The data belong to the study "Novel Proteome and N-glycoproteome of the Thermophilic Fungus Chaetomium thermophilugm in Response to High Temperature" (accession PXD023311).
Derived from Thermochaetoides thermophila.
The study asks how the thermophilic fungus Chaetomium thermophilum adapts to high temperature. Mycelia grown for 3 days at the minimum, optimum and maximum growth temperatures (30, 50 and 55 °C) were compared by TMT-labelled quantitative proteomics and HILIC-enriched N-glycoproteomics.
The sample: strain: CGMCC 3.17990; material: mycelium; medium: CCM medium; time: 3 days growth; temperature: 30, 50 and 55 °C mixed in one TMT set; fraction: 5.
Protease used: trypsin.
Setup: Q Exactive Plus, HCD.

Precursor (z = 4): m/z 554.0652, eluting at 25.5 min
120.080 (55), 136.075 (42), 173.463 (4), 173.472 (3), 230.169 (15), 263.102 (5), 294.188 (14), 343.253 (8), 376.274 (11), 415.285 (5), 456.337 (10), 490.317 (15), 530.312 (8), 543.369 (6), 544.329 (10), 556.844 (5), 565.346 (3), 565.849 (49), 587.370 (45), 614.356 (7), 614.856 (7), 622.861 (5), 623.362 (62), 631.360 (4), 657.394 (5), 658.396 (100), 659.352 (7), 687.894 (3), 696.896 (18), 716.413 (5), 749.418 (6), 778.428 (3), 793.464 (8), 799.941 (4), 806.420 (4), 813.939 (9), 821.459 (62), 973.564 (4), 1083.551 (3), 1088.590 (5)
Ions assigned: 376.27 is y1+; 490.32 is y2+; 587.37 is y3+; 294.19 is y3++; 716.41 is y4+; 565.85 is y6++; 623.36 is y7++; 696.90 is y8++; 778.43 is y9++; 343.25 is b1+; 456.34 is b2+; 543.37 is b3+; 658.40 is b4+; 821.46 is b5+; 1083.55 is b7+; 749.42 is b9++; 813.94 is b10++; 556.84 is y6-H2O++; 614.36 is y7-H2O++; 687.89 is y8-H2O++; 793.46 is a5+; 263.10 is FN[+0.9840] internal; 415.29 is GK[+229.1629] internal; 530.31 is N[+0.9840]GK[+229.1629] internal; 544.33 is GK[+229.1629]E internal; 659.35 is N[+0.9840]GK[+229.1629]E internal; 120.08 is imm. F; 136.08 is imm. Y; 230.17 is tag ion; 614.86 is y7-H2O++ isotope
Putative peptide: [+229.1629]-LISDYFN[+0.9840]GK[+229.1629]EPNK[+229.1629]
Estimated confidence: 99%
Could also be: n/a
Modified residues: a TMT 6/10/11-plex tag on the N-terminus, deamidation on N7, a TMT 6/10/11-plex tag on K9 and a TMT 6/10/11-plex tag on K13 | Formula: C93[13C]12H164N19[15N]3O29 | Theoretical neutral mass: 2212.2348 Da | Error: -1.4 ppm | Explained intensity: 94%